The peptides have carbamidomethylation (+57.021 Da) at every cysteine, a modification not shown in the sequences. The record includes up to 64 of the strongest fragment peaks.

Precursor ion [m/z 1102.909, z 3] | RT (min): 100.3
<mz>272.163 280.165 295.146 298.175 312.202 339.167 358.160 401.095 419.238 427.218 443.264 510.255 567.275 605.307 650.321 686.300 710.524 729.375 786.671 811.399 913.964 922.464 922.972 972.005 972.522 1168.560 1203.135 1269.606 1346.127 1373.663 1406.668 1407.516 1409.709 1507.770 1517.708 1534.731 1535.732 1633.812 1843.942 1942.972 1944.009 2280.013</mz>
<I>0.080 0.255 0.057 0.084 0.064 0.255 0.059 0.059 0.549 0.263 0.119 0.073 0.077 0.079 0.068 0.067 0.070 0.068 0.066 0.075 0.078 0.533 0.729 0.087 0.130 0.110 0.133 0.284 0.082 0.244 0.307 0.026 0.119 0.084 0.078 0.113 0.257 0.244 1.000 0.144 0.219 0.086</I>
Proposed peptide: ASPTVETAFFLTVVPIVQHTSETFVADFPR [strong]
Modifications: none | Theoretical neutral mass: 3305.6972 Da | Explained intensity: 70% | Cleavages seen: 9 of 29
Fragment matches:
int PTV-H2O	280.17
int FF	295.15
int PTV	298.18
b4-H2O	339.17
y3	419.24
int PTVE	427.22
b6-H2O	567.28
y5	605.31
y16-NH3++	913.96
y16++	922.46
y16++ M+1	922.97
y17++	972.01
y10	1168.56
y11	1269.61
y12	1406.67
y13-NH3	1517.71
y13	1534.73
y14	1633.81
y16	1843.94
y17	1942.97

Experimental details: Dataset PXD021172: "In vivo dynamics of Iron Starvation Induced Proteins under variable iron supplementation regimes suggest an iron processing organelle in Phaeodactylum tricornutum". The sample derives from Phaeodactylum tricornutum. Sample conditions: material: cells. Enzyme used for proteolysis: trypsin. Source instrument: Q Exactive Plus.